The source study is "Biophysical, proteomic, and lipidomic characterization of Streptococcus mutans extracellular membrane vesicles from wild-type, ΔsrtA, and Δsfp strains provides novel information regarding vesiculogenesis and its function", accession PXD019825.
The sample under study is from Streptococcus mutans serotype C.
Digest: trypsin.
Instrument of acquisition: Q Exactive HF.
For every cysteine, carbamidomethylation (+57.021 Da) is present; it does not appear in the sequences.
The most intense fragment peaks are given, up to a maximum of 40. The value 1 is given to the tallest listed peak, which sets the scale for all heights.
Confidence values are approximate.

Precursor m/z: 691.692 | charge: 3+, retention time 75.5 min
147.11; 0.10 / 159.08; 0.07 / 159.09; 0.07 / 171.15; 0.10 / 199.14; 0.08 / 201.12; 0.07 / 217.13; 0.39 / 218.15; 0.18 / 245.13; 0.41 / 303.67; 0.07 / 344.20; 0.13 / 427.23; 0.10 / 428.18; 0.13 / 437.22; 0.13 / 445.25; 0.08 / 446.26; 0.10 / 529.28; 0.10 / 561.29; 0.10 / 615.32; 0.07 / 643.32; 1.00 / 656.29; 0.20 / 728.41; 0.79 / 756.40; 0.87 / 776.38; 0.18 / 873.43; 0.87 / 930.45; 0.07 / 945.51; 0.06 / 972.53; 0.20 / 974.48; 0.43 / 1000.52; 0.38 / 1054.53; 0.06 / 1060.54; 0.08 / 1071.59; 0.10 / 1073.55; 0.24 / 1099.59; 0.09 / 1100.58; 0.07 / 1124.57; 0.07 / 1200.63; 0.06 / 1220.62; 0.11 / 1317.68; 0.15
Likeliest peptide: DRSVANIPFVTPSQDLDAK
Match confidence: high, 99%
Chemical formula: C90H145N25O31
Intensity explained: 89%
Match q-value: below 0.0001
Residues the ladder does not order: D1-N6, S13-Q14, L16-D17
Peak assignments: 147.11 y1; 201.12 y2-NH3; 217.13 internal PF-CO; 218.15 y2; 245.13 internal PF; 344.20 internal PFV; 427.23 b8 2+; 428.18 internal PSQD; 437.22 y8 2+; 445.25 internal PFVT; 446.26 y4; 561.29 y5; 615.32 a6; 643.32 b6; 656.29 internal PSQDLD; 728.41 a7; 756.40 b7; 776.38 y7; 873.43 y8; 972.53 a9; 974.48 y9; 1000.52 b9; 1071.59 a10; 1073.55 y10; 1099.59 b10; 1200.63 b11; 1220.62 y11; 1317.68 y12